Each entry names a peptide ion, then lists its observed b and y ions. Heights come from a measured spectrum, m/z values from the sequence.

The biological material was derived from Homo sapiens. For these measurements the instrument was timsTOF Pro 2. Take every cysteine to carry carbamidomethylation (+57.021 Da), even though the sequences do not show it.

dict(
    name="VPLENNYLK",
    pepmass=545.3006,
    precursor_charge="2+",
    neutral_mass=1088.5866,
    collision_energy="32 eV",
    mz_array=np.array([260.197, 310.213, 423.260, 537.303, 651.346, 667.341, 780.389, 830.404, 893.473, 990.525]),
    intensity_array=np.array([187, 233, 181, 217, 432, 135, 261, 129, 1000, 216]),
    annotation=["y2", "b3", "y3", "y4", "y5", "b6", "y6", "b7", "y7", "y8"]
)

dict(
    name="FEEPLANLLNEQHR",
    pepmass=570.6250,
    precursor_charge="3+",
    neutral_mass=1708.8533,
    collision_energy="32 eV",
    mz_array=np.array([277.118, 406.161, 440.236, 569.279, 604.331, 652.857, 683.322, 687.335, 717.378, 796.406, 801.378, 909.490, 1023.533, 1094.570]),
    intensity_array=np.array([317, 279, 193, 291, 352, 371, 1000, 272, 338, 181, 350, 185, 150, 134]),
    annotation=["b2", "b3", "y3", "y4", "y10++", "y11++", "y5", "b6", "y12++", "y6", "b7", "y7", "y8", "y9"]
)

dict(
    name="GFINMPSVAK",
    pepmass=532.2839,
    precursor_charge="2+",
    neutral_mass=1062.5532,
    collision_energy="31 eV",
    mz_array=np.array([205.097, 318.181, 404.250, 432.224, 501.303, 632.344, 746.387, 859.471]),
    intensity_array=np.array([423, 732, 122, 366, 610, 488, 1000, 585]),
    annotation=["b2", "b3", "y4", "b4", "y5", "y6", "y7", "y8"]
)

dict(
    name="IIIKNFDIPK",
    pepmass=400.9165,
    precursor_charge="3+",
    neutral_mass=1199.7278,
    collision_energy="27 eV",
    mz_array=np.array([244.166, 357.250, 431.245, 472.277, 544.329, 619.345, 733.388, 844.493, 861.483, 974.567]),
    intensity_array=np.array([1000, 542, 859, 831, 638, 864, 949, 587, 921, 333]),
    annotation=["y2", "y3", "y7++", "y4", "y9++", "y5", "y6", "b7", "y7", "y8"]
)

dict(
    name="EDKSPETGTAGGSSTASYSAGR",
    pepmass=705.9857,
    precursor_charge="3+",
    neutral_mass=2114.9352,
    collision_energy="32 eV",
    mz_array=np.array([390.210, 553.273, 640.305, 652.784, 686.299, 711.342, 787.347, 812.390, 945.416, 986.454, 1043.475, 1100.497]),
    intensity_array=np.array([758, 586, 707, 1000, 962, 732, 732, 580, 701, 771, 497, 611]),
    annotation=["y4", "y5", "y6", "b14++", "b6", "y7", "b7", "y8", "b9", "y10", "y11", "y12"]
)

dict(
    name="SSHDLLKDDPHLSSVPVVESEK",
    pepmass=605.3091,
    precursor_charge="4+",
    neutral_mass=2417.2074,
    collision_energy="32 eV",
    mz_array=np.array([427.157, 448.727, 492.230, 506.241, 540.241, 591.298, 623.297, 653.325, 679.839, 690.367, 704.378, 723.355, 766.871, 787.420, 886.488, 1011.474, 1060.552]),
    intensity_array=np.array([649, 980, 749, 768, 814, 689, 596, 662, 483, 722, 1000, 814, 934, 450, 947, 722, 556]),
    annotation=["b4", "b8++", "y4", "b9++", "b5", "y5", "b11++", "b6", "b12++", "y6", "y13++", "b13++", "b14++", "y7", "y8", "b9", "y10"]
)

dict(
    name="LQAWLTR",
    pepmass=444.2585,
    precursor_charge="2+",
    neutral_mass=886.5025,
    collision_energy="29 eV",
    mz_array=np.array([242.150, 389.251, 575.330, 612.350, 646.367, 774.426]),
    intensity_array=np.array([823, 593, 398, 615, 1000, 641]),
    annotation=["b2", "y3", "y4", "b5", "y5", "y6"]
)

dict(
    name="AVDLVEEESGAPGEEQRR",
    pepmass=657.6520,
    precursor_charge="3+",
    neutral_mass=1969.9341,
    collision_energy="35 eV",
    mz_array=np.array([286.140, 399.224, 459.279, 471.741, 543.768, 588.321, 608.289, 672.811, 717.364, 737.332, 786.866, 843.408, 871.438, 900.922, 942.475, 950.456, 1215.571]),
    intensity_array=np.array([628, 253, 602, 355, 694, 553, 503, 704, 227, 1000, 546, 520, 451, 592, 513, 714, 424]),
    annotation=["b3", "b4", "y3", "y8++", "y10++", "y4", "y11++", "y12++", "y5", "y13++", "y14++", "y15++", "y7", "y16++", "y8", "y17++", "y11"]
)

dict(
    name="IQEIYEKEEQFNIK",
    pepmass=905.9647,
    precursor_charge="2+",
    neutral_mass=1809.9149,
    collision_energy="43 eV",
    mz_array=np.array([242.150, 371.193, 484.277, 647.340, 778.409, 907.452, 1035.547]),
    intensity_array=np.array([886, 1000, 129, 693, 609, 272, 456]),
    annotation=["b2", "b3", "b4", "b5", "y6", "y7", "y8"]
)

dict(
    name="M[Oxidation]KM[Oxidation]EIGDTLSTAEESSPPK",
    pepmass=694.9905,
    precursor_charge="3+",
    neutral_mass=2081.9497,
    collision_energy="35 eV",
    mz_array=np.array([244.166, 341.218, 387.187, 419.178, 428.250, 473.230, 515.282, 526.244, 552.216, 569.760, 573.288, 620.283, 644.325, 665.300, 722.321, 773.368, 837.348, 844.405, 920.403, 938.396, 945.452, 968.464, 1032.484]),
    intensity_array=np.array([677, 840, 211, 806, 470, 1000, 461, 806, 323, 651, 479, 349, 590, 474, 578, 689, 711, 629, 479, 625, 345, 483, 763]),
    annotation=["y2", "y3", "y7++", "b7++", "y4", "y9++", "y5", "b9++", "b4", "b10++", "y11++", "b11++", "y6", "b5", "b6", "y7", "b7", "y8", "b17++", "b8", "y9", "y18++", "y10"]
)

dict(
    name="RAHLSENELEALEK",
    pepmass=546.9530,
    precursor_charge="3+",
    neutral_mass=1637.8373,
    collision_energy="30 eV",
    mz_array=np.array([228.146, 239.648, 276.155, 347.685, 365.204, 389.239, 404.707, 460.277, 469.228, 478.288, 525.770, 565.320, 581.285, 589.319, 625.810, 694.363, 702.403, 808.406, 831.446, 937.449, 945.489, 1074.531, 1161.563, 1179.575]),
    intensity_array=np.array([438, 455, 350, 1000, 361, 284, 642, 579, 537, 592, 490, 455, 391, 518, 562, 636, 424, 366, 298, 430, 281, 237, 162, 289]),
    annotation=["b2", "b4++", "y2", "b6++", "b3", "y3", "b7++", "y4", "b8++", "b4", "b9++", "b5", "y10++", "y5", "b11++", "b6", "y6", "b7", "y7", "b8", "y8", "y9", "y10", "b10"]
)

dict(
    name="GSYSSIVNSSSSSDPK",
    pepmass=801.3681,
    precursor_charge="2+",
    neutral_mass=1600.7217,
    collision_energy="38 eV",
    mz_array=np.array([595.272, 620.289, 694.341, 794.353, 808.384, 908.396, 982.448, 1007.464, 1069.480, 1120.548, 1156.512, 1294.612, 1358.571]),
    intensity_array=np.array([458, 282, 1000, 410, 410, 687, 396, 322, 339, 401, 308, 396, 159]),
    annotation=["b6", "y6", "b7", "y8", "b8", "y9", "b10", "y10", "b11", "y11", "b12", "y13", "b14"]
)

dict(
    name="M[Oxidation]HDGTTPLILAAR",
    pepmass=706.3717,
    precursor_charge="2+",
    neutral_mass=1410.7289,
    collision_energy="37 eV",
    mz_array=np.array([400.129, 430.277, 457.150, 753.498, 854.546, 1012.615, 1127.642]),
    intensity_array=np.array([679, 595, 804, 1000, 464, 661, 298]),
    annotation=["b3", "y4", "b4", "y7", "y8", "y10", "y11"]
)